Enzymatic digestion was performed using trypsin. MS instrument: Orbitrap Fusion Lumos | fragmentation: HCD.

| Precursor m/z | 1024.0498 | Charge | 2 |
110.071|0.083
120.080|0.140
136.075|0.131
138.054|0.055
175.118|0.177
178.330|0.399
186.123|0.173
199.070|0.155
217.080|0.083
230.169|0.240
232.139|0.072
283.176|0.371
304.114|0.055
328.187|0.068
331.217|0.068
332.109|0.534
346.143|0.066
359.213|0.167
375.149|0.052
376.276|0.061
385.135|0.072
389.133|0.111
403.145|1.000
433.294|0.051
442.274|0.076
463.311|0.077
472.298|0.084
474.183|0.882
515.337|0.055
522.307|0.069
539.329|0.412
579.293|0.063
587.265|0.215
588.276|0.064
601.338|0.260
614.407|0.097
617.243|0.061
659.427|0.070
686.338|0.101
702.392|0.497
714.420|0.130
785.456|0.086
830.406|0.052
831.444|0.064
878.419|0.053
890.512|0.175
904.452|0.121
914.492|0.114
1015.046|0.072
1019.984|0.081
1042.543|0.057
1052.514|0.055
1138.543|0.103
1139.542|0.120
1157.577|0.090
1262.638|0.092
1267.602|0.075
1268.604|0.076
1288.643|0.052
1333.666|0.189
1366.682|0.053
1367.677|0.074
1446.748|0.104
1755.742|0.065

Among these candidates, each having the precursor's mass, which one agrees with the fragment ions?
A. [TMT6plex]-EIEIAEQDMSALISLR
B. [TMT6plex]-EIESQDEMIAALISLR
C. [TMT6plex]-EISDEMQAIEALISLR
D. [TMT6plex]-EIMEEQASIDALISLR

A = [TMT6plex]-EIEIAEQDMSALISLR. How many b and y ions match? 14 for A, 5 for B, 3 for C and 3 for D.

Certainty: 0.99
Peaks accounted for: y1 175.118 | cleaved tag 230.169 | a1 331.217 | b1 359.213 | b2 472.298 | b3 601.338 | b4 714.420 | b5 785.456 | y8 890.512 | b6 914.492 | prec-H2O++ 1015.046 | b7 1042.543 | b8 1157.577 | y11 1262.638 | b9 1288.643 | y12 1333.666 | y13 1446.748